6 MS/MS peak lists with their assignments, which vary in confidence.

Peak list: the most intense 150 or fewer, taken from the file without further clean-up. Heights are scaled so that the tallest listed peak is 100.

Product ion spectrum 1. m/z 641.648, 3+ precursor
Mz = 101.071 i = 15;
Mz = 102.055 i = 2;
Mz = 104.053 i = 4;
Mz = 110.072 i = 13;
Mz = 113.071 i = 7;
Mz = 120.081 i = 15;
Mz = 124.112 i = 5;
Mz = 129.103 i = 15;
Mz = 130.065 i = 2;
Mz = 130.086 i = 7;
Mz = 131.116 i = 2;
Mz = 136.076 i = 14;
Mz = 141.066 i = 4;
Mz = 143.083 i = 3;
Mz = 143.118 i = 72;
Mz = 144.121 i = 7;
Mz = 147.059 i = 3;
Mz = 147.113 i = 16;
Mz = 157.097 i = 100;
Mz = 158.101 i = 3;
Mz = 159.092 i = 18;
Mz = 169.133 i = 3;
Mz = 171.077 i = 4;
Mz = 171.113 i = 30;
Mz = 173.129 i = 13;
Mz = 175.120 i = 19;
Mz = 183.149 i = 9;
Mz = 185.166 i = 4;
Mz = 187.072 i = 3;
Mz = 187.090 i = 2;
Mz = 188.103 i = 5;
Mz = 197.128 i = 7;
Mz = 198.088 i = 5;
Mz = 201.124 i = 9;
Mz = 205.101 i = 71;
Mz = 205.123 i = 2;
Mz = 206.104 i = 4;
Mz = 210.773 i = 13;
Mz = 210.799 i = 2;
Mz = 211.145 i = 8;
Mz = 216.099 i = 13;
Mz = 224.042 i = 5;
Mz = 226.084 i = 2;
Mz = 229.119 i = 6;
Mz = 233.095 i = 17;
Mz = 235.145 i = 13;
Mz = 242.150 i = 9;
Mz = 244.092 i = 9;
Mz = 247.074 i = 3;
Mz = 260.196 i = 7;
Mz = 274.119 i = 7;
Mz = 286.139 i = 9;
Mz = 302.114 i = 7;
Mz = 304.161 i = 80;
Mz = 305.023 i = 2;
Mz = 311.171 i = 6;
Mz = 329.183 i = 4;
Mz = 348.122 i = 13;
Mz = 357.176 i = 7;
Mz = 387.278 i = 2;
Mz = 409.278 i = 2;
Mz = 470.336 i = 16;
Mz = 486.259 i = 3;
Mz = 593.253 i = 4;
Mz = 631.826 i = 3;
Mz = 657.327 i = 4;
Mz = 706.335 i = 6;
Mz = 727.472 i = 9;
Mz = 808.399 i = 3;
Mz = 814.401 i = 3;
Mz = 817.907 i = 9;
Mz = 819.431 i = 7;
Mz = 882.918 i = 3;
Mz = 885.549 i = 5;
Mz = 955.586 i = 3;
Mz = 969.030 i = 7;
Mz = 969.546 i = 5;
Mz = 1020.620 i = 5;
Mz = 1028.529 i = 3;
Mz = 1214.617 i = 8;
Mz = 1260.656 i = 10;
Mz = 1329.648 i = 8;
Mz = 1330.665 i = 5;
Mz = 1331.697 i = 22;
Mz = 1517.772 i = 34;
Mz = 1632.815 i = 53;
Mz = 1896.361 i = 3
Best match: no reliable match

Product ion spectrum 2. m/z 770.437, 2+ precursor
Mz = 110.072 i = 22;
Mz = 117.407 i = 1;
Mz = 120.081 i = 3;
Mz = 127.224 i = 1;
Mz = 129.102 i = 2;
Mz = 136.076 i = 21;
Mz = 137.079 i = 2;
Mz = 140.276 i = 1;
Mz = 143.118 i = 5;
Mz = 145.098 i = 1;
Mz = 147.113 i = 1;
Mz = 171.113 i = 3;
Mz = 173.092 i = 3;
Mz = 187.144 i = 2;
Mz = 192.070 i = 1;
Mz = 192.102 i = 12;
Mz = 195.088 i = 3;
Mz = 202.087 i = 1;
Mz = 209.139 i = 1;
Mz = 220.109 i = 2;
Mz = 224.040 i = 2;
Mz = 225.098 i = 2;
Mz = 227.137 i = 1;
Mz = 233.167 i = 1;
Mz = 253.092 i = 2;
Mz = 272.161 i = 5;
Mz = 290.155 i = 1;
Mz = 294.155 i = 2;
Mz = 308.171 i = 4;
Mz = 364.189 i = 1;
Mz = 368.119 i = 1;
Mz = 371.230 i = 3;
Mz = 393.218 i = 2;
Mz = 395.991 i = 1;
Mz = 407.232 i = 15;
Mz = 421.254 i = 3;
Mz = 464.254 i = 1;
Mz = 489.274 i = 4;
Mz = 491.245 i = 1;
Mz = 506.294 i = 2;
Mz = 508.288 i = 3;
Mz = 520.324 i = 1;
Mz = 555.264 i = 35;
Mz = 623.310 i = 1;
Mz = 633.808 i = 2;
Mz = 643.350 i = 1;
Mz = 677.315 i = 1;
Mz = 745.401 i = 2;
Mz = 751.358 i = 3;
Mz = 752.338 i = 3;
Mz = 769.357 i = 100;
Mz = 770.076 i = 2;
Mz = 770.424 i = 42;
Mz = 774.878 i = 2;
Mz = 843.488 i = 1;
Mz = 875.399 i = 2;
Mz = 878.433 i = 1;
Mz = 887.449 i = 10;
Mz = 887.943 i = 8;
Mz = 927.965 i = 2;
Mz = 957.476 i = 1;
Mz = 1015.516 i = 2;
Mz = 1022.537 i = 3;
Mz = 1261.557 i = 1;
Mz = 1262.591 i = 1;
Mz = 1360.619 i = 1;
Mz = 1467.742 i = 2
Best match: no peptide assigned

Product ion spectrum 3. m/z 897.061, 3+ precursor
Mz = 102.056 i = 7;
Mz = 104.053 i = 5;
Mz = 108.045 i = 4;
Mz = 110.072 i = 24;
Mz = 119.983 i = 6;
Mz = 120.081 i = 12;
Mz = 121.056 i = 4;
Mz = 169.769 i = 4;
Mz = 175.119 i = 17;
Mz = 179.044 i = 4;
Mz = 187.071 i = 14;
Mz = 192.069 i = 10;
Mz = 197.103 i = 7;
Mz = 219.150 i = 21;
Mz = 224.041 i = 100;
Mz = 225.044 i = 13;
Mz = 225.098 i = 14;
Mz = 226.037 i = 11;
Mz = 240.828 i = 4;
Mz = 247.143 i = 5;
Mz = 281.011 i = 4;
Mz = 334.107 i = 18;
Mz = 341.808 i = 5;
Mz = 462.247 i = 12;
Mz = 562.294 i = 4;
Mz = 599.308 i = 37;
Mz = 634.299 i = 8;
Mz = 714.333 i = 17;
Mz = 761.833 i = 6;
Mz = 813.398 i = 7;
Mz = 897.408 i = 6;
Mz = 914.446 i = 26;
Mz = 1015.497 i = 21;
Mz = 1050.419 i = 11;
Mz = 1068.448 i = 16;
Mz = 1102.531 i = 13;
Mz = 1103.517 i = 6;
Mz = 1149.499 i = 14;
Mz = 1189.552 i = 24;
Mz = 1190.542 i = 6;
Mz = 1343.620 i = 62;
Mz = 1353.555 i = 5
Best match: VFSHYDSMTVGEM[+15.9949]SSTTVDHC[+71.0371]IR
Posterior probability: 90%
Also possible: none close
Fragment annotation:
| m/z | ion |
|---|---|
| 175.119 | y1 |
| 462.247 | y3 |
| 599.308 | y4 |
| 714.333 | y5 |
| 813.398 | y6 |
| 914.446 | y7 |
| 1015.497 | y8 |
| 1102.531 | y9 |
| 1189.552 | y10 |
| 761.833 | y13²⁺ |
| 247.143 | b2 |
| 634.299 | b5 |
| 1068.448 | b9 |
| 1353.555 | b12 |
| 1050.419 | b9-H2O |
| 1149.499 | b10-H2O |
| 219.150 | a2 |
| 187.071 | internal GE |
| 197.103 | internal SH-CO |
| 225.098 | internal SH |
| 334.107 | internal DSM |
| 102.056 | immonium E |
| 104.053 | immonium M |
| 110.072 | immonium H |
| 120.081 | immonium F |

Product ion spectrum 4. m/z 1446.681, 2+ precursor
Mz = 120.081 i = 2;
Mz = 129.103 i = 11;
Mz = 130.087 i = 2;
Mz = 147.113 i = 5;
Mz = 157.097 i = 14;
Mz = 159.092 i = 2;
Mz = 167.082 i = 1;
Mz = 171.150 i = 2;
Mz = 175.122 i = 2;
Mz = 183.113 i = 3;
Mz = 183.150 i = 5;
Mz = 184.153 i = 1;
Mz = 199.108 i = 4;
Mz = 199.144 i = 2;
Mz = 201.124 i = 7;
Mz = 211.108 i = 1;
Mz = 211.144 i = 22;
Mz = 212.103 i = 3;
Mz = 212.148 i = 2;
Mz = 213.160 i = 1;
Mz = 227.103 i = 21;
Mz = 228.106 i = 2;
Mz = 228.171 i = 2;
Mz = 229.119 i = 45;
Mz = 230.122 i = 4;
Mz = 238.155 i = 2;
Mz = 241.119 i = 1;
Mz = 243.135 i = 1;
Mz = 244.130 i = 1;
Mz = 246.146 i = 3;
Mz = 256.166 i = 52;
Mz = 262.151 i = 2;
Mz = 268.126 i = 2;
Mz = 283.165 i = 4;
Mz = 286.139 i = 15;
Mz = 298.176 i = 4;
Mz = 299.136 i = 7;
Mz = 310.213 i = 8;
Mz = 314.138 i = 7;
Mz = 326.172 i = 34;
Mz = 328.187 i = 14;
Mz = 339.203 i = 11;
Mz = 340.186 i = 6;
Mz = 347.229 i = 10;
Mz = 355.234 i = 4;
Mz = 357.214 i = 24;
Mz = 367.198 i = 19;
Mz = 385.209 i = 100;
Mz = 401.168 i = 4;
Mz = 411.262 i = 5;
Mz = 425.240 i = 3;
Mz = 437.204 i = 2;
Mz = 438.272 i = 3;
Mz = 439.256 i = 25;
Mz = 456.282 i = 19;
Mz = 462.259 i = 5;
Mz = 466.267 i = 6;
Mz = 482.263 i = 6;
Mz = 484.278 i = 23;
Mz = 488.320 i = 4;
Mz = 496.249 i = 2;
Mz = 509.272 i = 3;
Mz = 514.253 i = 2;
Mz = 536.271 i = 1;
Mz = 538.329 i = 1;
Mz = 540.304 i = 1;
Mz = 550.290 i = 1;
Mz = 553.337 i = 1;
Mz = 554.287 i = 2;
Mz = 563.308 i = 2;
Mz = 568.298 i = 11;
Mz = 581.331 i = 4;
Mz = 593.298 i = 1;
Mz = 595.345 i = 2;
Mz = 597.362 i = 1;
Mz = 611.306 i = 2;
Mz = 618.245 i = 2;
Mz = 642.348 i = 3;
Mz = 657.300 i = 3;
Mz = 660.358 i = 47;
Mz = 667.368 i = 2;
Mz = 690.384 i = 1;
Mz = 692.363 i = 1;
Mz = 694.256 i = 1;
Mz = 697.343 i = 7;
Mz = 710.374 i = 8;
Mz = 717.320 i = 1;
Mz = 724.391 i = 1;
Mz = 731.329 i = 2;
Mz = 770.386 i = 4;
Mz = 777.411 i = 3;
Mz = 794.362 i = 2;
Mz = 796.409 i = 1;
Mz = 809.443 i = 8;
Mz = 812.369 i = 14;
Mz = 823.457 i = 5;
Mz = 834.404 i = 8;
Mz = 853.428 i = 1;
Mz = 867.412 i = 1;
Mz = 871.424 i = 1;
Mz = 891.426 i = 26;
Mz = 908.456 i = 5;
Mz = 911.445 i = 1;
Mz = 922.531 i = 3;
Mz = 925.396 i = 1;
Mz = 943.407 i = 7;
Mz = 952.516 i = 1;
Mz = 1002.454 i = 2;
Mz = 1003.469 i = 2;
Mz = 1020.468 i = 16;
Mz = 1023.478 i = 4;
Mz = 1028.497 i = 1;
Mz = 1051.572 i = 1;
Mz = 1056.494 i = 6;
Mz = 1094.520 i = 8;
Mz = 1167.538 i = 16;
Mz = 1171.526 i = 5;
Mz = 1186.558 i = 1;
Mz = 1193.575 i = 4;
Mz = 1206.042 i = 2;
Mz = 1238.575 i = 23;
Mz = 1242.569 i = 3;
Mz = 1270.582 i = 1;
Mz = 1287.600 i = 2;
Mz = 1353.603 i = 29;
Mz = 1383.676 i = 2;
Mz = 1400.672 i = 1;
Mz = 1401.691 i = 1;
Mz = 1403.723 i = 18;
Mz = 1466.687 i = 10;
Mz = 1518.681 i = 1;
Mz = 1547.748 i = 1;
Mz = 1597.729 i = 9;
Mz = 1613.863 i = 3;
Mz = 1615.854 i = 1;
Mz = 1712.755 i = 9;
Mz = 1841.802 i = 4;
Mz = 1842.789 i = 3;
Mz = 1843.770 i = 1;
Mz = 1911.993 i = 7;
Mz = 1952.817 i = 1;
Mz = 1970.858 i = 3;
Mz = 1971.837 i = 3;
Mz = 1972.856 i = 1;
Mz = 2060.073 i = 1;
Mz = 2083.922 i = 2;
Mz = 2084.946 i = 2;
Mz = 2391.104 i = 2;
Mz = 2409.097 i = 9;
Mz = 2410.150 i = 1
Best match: GVVEVPEVLEEDMIDAFEGC[+71.0371]PTDSIK
Posterior probability: 90%
Also possible: none close
Fragment annotation:
| m/z | ion |
|---|---|
| 147.113 | y1 |
| 347.229 | y3 |
| 462.259 | y4 |
| 563.308 | y5 |
| 660.358 | y6 |
| 834.404 | y7 |
| 891.426 | y8 |
| 1020.468 | y9 |
| 1167.538 | y10 |
| 1238.575 | y11 |
| 1353.603 | y12 |
| 1466.687 | y13 |
| 1597.729 | y14 |
| 1712.755 | y15 |
| 1841.802 | y16 |
| 1970.858 | y17 |
| 2083.922 | y18 |
| 2409.097 | y21 |
| 157.097 | b2 |
| 256.166 | b3 |
| 385.209 | b4 |
| 484.278 | b5 |
| 581.331 | b6 |
| 710.374 | b7 |
| 809.443 | b8 |
| 922.531 | b9 |
| 1051.572 | b10 |
| 130.087 | y1-NH3 |
| 642.348 | y6-H2O |
| 1002.454 | y9-H2O |
| 1952.817 | y17-H2O |
| 238.155 | b3-H2O |
| 367.198 | b4-H2O |
| 466.267 | b5-H2O |
| 692.363 | b7-H2O |
| 129.103 | a2 |
| 228.171 | a3 |
| 357.214 | a4 |
| 456.282 | a5 |
| 553.337 | a6 |
| 171.150 | internal VV-CO |
| 183.113 | internal SI-H2O |
| 199.108 | internal PT |
| 199.144 | internal VV |
| 201.124 | internal SI |
| 211.108 | internal VE-H2O |
| 213.160 | internal VL |
| 227.103 | internal PE |
| 229.119 | internal VE |
| 243.135 | internal LE |
| 314.138 | internal PTD |
| 326.172 | internal EVP |
| 328.187 | internal VVE |
| 401.168 | internal PTDS |
| 425.240 | internal VEVP |
| 439.256 | internal PEVL |
| 514.253 | internal PTDSI |
| 568.298 | internal PEVLE |
| 697.343 | internal PEVLEE |
| 120.081 | immonium F |
| 228.106 | internal PE isotope |
| 230.122 | internal VE isotope |

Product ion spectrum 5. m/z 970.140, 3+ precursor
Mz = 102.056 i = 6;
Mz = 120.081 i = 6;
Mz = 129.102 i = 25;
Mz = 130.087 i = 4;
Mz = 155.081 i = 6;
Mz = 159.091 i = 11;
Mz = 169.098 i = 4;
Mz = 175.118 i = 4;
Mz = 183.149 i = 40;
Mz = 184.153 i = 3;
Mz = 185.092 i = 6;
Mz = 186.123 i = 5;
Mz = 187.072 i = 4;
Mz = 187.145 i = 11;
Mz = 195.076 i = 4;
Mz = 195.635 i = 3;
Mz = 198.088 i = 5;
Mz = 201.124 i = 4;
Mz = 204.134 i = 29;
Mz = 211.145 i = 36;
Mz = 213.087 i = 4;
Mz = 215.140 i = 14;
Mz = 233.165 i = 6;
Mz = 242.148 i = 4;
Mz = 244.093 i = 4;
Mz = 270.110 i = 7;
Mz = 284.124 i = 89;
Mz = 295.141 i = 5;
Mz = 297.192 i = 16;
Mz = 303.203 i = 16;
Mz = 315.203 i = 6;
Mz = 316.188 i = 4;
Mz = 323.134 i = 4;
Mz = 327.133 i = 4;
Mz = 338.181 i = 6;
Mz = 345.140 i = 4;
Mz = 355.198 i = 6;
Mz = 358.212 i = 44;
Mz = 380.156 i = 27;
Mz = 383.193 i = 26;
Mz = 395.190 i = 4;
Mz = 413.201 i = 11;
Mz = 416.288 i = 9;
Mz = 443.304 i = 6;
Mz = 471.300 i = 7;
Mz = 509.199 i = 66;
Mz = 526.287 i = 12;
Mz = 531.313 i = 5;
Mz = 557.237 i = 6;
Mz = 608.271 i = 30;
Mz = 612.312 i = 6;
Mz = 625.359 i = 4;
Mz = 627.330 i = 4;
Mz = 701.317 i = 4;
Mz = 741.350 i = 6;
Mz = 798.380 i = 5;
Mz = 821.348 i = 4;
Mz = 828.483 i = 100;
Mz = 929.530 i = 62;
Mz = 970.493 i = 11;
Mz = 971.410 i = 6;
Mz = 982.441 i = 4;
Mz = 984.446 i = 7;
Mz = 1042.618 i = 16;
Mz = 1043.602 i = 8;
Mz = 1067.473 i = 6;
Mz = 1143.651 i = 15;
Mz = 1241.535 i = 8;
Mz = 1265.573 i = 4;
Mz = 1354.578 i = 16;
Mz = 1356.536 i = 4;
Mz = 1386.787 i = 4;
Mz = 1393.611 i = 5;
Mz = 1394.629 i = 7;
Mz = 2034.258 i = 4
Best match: [-17.0265]-QNPGEVC[+71.0371]PAKWEEGGETLTPSLDLVGK
Posterior probability: 90%
Also possible: none close
Fragment annotation:
| m/z | ion |
|---|---|
| 204.134 | y2 |
| 303.203 | y3 |
| 416.288 | y4 |
| 531.313 | y5 |
| 828.483 | y8 |
| 929.530 | y9 |
| 1042.618 | y10 |
| 1143.651 | y11 |
| 323.134 | b3 |
| 380.156 | b4 |
| 509.199 | b5 |
| 608.271 | b6 |
| 1393.611 | b12 |
| 129.102 | y1-H2O |
| 130.087 | y1-NH3 |
| 186.123 | y2-H2O |
| 198.088 | a2 |
| 295.141 | a3 |
| 155.081 | internal PG |
| 169.098 | internal PA |
| 185.092 | internal PS |
| 187.072 | internal GE |
| 187.145 | internal TL-CO |
| 201.124 | internal SL |
| 215.140 | internal TL |
| 244.093 | internal EGG |
| 284.124 | internal PGE |
| 297.192 | internal PAK |
| 316.188 | internal TLT |
| 345.140 | internal GGET |
| 383.193 | internal PGEV |
| 413.201 | internal PSLD |
| 526.287 | internal PSLDL |
| 557.237 | internal PGEVC[+71.0371] |
| 612.312 | internal PAKWE |
| 625.359 | internal PSLDLV |
| 102.056 | immonium E |
| 159.091 | immonium W |

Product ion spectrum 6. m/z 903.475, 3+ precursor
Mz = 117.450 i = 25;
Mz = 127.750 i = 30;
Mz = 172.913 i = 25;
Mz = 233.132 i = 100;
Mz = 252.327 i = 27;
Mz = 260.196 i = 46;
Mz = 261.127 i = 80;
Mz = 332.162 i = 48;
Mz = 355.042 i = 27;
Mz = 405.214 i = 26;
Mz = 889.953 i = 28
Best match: M(ox)LAM(ox)LENAGLITLDSKVETVDATLK
Posterior probability: 60%
Also possible: none close
Fragment annotation:
| m/z | ion |
|---|---|
| 260.196 | y2 |
| 261.127 | b2 |
| 332.162 | b3 |
| 233.132 | a2 |

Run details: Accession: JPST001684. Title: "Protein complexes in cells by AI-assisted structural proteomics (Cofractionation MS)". The material is from Bacillus subtilis subsp. subtilis str. 168. Proteolysis: trypsin. MS/MS acquired on Q Exactive.